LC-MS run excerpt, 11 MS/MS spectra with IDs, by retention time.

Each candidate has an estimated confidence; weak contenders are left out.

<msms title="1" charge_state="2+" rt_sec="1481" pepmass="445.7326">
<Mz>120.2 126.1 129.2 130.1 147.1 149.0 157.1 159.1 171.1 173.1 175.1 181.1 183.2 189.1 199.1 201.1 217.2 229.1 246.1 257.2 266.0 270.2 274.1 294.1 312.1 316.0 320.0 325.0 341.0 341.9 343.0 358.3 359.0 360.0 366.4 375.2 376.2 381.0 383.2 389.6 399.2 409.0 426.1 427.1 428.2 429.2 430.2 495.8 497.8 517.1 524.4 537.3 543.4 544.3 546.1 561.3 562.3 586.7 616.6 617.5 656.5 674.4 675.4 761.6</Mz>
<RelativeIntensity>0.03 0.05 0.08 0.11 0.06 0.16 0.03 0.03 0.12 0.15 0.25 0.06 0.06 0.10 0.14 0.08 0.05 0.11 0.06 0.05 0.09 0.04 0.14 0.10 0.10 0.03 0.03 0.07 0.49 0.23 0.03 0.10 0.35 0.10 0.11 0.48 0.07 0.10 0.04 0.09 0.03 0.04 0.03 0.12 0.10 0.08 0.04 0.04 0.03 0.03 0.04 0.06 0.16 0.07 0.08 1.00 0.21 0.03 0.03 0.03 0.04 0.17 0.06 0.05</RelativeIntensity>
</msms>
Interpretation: ESLDATVR, probability 99%
Intensity explained: 43%; Measured neutral mass: 889.451 Da
Fragment ions: y1-H2O 157.1; y1 175.1; a2 189.1; b2-H2O 199.1; b2 217.2; y2-NH3 257.2; y2 274.1; b3-H2O 312.1; y3-NH3 358.3; y3 375.2; y3 M+1 376.2; b4-H2O 427.1; y5 561.3; y5 M+1 562.3; y6 674.4; y6 M+1 675.4

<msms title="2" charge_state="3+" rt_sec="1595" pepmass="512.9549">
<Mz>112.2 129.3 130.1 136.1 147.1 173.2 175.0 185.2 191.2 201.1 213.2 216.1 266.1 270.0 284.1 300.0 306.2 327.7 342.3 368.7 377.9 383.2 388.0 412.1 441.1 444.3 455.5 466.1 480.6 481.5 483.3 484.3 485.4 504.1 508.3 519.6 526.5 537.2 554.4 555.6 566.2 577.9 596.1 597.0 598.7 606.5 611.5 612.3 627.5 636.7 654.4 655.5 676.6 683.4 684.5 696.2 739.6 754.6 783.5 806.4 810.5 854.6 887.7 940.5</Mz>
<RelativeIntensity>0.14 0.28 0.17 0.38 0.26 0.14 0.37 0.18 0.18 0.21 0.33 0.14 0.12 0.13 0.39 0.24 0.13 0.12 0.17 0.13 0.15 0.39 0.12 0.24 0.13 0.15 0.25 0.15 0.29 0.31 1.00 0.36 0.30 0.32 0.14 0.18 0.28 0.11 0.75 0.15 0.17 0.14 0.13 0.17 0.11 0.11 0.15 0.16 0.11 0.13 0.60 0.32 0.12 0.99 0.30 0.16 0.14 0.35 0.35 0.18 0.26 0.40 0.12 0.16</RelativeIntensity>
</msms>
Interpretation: RIAAAAEAEGITVHK, probability 99%
Intensity explained: 52%; Measured neutral mass: 1535.843 Da
Fragment ions: a1 or y1-H2O 129.3; b2++ 136.1; y1 147.1; y2-H2O 266.1; y2 284.1; y6++ 327.7; b7++ 342.3; b8++ 377.9; y3 383.2; b4 412.1; b5 483.3; b6 554.4; b6 M+1 555.6; b12++ 577.9; b13++ 627.5; y6 654.4; y6 M+1 655.5; b7 683.4; b7 M+1 684.5; b14++ 696.2; b8 754.6; y7 783.5; y8 854.6; b10 940.5

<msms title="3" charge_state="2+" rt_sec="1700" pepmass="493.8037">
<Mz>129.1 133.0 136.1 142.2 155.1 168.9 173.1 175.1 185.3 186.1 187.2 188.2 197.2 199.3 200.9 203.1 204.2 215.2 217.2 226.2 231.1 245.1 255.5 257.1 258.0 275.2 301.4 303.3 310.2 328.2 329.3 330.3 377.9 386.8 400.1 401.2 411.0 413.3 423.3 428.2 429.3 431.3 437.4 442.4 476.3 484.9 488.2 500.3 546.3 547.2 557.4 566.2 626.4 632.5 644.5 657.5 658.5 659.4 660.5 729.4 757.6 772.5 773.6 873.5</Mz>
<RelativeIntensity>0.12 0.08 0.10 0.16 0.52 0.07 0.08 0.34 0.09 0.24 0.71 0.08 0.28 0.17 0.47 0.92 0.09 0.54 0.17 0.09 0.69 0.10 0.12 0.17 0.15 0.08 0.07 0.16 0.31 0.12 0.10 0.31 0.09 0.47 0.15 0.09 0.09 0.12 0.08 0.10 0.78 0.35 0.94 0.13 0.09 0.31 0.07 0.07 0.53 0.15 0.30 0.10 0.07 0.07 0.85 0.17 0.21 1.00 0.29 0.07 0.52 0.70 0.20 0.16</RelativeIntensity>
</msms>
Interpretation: LTLLDQKR, probability 99%
Intensity explained: 47%; Measured neutral mass: 985.593 Da
Fragment ions: y1 175.1; a2 187.2; b2-H2O 197.2; b2 215.2; y2 303.3; b3-H2O 310.2; b3 328.2; y5++ 330.3; y6++ 386.8; a4 or y3-H2O 413.3; b4-H2O 423.3; y3 431.3; y7++ 437.4; precursor-H2O++ 484.9; y4 546.3; y4 M+1 547.2; y5 659.4; y5 M+1 660.5; y6 772.5; y6 M+1 773.6; y7 873.5

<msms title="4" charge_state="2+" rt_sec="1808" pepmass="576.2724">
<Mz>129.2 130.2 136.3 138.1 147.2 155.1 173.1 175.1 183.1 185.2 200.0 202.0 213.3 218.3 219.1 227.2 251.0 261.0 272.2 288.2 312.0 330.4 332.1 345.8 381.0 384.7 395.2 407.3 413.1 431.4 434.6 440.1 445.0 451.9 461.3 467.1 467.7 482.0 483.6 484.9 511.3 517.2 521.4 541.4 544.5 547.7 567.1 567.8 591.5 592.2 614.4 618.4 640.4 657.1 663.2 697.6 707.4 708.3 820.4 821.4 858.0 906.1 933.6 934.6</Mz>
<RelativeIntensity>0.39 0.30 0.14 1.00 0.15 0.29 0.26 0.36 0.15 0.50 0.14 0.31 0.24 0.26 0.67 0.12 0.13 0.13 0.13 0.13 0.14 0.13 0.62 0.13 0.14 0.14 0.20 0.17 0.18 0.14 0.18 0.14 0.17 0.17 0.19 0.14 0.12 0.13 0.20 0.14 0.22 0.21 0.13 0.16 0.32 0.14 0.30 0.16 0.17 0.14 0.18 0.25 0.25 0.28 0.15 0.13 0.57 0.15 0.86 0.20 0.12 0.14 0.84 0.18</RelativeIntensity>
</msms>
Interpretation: AM[+15.9949]LLDNDSTR, probability 99%
Intensity explained: 31%; Measured neutral mass: 1150.530 Da
Fragment ions: y1 175.1; b2 219.1; b3 332.1; y4-NH3 461.3; y5 592.2; y6 707.4; y6 M+1 708.3; y7 820.4; y7 M+1 821.4; y8 933.6; y8 M+1 934.6

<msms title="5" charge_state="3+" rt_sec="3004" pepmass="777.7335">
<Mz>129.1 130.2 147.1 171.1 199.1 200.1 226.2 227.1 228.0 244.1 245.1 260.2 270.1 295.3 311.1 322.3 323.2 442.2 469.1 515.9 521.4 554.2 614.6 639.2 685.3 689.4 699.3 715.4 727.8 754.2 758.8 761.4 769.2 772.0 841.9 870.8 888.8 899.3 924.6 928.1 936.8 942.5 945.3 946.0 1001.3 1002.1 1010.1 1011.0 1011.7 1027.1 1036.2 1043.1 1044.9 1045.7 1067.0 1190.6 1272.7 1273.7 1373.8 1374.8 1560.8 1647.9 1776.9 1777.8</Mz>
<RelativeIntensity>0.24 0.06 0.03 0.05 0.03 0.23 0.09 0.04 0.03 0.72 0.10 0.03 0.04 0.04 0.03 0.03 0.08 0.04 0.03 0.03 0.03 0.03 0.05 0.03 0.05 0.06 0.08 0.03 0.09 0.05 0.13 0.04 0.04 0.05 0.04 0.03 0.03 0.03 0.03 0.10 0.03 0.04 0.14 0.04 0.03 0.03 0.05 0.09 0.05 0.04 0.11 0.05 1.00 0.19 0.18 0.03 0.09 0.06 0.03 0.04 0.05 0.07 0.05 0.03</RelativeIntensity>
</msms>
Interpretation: AKIESGETPFETVAADRGLDPK, probability 90%
Intensity explained: 57%; Measured neutral mass: 2330.179 Da
Fragment ions: y1-H2O 129.1; y1 147.1; b2 200.1; y2-H2O 226.2; y2 244.1; b3-H2O 295.3; b4 442.2; y10++ 521.4; y6 685.3; b7 715.4; y21+++ 754.2; y14++ 758.8; precursor-H2O+++ 772.0; y9-H2O 924.6; y9 942.5; y18++ 945.3; y19++ 1010.1; b20++ 1044.9; b12-H2O 1272.7; b12-H2O M+1 1273.7

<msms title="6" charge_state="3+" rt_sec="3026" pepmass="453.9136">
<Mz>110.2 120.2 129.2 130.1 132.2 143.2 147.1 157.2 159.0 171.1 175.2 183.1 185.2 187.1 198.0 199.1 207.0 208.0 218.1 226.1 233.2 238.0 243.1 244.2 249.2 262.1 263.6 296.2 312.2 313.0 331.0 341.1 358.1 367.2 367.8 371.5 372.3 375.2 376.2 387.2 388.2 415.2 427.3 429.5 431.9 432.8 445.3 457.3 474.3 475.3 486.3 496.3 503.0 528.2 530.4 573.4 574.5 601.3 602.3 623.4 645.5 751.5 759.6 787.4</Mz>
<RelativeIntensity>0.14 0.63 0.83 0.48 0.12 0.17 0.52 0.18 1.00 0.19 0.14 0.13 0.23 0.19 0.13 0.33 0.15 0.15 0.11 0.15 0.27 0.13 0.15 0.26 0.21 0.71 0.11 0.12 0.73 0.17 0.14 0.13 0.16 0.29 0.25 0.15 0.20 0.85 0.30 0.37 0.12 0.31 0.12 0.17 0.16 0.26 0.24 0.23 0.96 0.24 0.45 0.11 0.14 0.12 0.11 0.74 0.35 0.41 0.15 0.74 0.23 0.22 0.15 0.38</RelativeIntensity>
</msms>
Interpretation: KNDVSGWVVLDK, probability 99%
Intensity explained: 38%; Measured neutral mass: 1358.719 Da
Fragment ions: y1 147.1; Imm-W 159.0; b2-NH3 226.1; b2 243.1; y2 262.1; b3-NH3 341.1; b3 358.1; y3 375.2; y3 M+1 376.2; y4 474.3; y4 M+1 475.3; y5 573.4; y5 M+1 574.5; b6 601.3; b6 M+1 602.3; b7 787.4

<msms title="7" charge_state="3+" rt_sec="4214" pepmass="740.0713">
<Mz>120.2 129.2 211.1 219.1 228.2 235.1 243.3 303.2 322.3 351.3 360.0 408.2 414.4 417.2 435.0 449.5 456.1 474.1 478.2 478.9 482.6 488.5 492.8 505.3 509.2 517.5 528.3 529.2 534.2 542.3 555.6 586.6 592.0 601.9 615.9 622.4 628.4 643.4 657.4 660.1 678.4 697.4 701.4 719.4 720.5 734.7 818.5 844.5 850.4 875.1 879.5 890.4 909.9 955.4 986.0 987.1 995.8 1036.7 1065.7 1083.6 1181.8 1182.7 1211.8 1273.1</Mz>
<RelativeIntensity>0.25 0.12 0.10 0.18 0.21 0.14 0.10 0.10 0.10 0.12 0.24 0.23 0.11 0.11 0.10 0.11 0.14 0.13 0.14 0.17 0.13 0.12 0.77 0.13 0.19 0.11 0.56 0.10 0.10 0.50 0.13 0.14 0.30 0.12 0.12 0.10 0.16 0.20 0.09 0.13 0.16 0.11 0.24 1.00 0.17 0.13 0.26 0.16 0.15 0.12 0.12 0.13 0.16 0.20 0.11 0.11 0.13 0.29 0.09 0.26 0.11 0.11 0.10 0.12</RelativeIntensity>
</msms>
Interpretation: VQNQTQREVVFAVPLTGFGK, probability 99%
Intensity explained: 42%; Measured neutral mass: 2217.192 Da
Fragment ions: Imm-F 120.2; b2-NH3 211.1; b2 228.2; y3 351.3; y4 408.2; b8++ 492.8; y5 509.2; b9++ 542.3; b10++ 592.0; y6 622.4; y7 719.4; y7 M+1 720.5; y8 818.5; y16++ 875.1; b19++ or y10 1036.7; b9 1083.6

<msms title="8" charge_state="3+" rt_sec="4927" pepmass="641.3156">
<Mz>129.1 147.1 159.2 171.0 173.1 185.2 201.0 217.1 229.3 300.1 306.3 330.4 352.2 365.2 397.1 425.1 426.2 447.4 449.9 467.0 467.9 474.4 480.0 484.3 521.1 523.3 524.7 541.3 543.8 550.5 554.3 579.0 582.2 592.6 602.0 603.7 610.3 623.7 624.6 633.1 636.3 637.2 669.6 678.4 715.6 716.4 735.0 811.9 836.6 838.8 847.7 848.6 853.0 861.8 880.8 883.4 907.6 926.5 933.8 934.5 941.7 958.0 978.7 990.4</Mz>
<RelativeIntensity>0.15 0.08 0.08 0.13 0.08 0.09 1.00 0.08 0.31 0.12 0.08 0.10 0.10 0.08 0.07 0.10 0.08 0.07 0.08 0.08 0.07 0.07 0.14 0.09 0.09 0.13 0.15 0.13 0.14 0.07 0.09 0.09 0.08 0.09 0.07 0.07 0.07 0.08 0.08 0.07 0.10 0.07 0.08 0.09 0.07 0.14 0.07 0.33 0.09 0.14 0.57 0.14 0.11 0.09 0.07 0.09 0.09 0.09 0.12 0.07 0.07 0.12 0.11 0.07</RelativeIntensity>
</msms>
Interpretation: DLAGDGDHYAATVISAAFK, probability 99%
Intensity explained: 44%; Measured neutral mass: 1920.925 Da
Fragment ions: y1-H2O 129.1; y1 147.1; a2 201.0; b2 229.3; b3 300.1; y3 365.2; y5 523.3; b11++ 543.8; y6 636.3; b15-H2O++ 735.0; y16++ 811.9; y8 836.6; y17++ 847.7; y9 907.6; b9-H2O 926.5; y10 978.7

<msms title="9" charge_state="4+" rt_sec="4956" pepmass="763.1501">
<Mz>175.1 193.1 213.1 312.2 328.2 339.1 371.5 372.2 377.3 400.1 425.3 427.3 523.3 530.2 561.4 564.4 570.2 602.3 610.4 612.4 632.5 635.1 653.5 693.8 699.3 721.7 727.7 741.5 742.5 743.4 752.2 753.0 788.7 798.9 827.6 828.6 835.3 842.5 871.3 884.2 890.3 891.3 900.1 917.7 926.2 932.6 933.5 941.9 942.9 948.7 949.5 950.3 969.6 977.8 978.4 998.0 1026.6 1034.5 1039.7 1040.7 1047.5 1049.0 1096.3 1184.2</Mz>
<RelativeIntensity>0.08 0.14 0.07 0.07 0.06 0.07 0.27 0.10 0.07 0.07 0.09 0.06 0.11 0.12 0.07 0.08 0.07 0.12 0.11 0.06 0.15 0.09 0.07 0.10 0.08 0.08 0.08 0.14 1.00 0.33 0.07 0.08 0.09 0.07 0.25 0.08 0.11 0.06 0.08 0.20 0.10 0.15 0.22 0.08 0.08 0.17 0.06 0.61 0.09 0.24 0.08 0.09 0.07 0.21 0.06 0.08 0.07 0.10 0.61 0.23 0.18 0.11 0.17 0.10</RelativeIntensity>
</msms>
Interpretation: VYHLGPERDAPVFDGLDLTLVPAAEAQR, probability 90%
Intensity explained: 43%; Measured neutral mass: 3048.571 Da
Fragment ions: y1 175.1; a3 372.2; b3 400.1; y14++ 727.7; b13++ 741.5; y7 742.5; y7 M+1 743.4; y21+++ 752.2; b14++ 798.9; b15++ or y23+++ 827.6; b16++ or y25+++ 884.2; b17-H2O++ 932.6; b17++ 941.9; b18++ 998.0; b19-H2O++ 1039.7

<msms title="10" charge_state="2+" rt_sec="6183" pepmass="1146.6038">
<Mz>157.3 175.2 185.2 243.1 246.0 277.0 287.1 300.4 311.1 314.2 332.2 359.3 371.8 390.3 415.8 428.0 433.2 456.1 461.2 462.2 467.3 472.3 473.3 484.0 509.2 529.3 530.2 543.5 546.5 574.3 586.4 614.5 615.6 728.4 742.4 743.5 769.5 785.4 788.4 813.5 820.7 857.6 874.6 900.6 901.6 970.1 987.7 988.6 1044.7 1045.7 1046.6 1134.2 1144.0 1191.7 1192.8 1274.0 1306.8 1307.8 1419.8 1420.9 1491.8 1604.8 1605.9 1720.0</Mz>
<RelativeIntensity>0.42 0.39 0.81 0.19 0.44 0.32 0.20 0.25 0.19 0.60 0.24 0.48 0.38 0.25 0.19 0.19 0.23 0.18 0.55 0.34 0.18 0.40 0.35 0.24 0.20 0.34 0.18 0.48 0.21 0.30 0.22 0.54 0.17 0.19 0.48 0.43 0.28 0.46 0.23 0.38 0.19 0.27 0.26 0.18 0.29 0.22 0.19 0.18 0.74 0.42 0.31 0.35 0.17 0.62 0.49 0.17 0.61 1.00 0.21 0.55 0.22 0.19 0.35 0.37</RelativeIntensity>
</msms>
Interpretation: ALEFLNGGAIDFGSSAGAAALLAR, probability 99%
Intensity explained: 52%; Measured neutral mass: 2291.193 Da
Fragment ions: a2 157.3; y1 175.2; b2 185.2; y2 246.0; b3 314.2; y3 359.3; a4 433.2; b4 461.2; y4 472.3; y5 543.5; a5 546.5; b5 574.3; y6 614.5; y6 M+1 615.6; b7-NH3 728.4; y8 742.4; b8-NH3 785.4; y9 813.5; y10 900.6; y11 987.7; y12 1044.7; y12 M+1 1045.7; y13 1191.7; y13 M+1 1192.8; y14 1306.8; y15 1419.8; y18 1604.8

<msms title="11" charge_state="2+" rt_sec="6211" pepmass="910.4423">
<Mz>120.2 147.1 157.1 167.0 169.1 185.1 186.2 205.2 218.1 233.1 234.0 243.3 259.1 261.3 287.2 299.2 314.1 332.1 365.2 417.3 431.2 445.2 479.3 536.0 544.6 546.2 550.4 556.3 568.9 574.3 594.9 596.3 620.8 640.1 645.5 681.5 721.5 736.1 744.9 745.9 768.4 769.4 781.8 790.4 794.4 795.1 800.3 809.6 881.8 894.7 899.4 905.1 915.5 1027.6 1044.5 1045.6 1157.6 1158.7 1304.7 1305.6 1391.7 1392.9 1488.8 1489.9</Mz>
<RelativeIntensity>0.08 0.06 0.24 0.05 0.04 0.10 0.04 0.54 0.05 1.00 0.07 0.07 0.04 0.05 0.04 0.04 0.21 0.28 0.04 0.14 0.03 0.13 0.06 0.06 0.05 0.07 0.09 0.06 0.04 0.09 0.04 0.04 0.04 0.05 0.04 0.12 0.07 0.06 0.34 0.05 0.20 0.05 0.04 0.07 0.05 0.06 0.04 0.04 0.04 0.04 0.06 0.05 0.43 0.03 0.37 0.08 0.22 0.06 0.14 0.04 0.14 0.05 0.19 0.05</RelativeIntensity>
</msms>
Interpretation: TMVPSFLEFSMANFAK, probability 99%
Intensity explained: 68%; Measured neutral mass: 1818.870 Da
Fragment ions: Imm-F 120.2; y1 147.1; a2 205.2; y2 218.1; b2 233.1; b3-H2O 314.1; b3 332.1; y3 365.2; y4 479.3; y5 550.4; y6 681.5; y13++ 744.9; y7 768.4; y7 M+1 769.4; y14++ 794.4; y8 915.5; y9 1044.5; y9 M+1 1045.6; y10 1157.6; y10 M+1 1158.7; y11 1304.7; y11 M+1 1305.6; y12 1391.7; y12 M+1 1392.9; y13 1488.8; y13 M+1 1489.9

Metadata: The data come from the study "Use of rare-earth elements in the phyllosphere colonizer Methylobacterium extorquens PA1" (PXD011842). The sample was taken from Methylorubrum extorquens PA1. Experimental condition: strain: PA1; material: bacterial cells. Proteolytic enzyme: trypsin. Note that the data were acquired on Orbitrap Fusion with HCD fragmentation. MS2 resolution: low (0.5 m/z tolerance).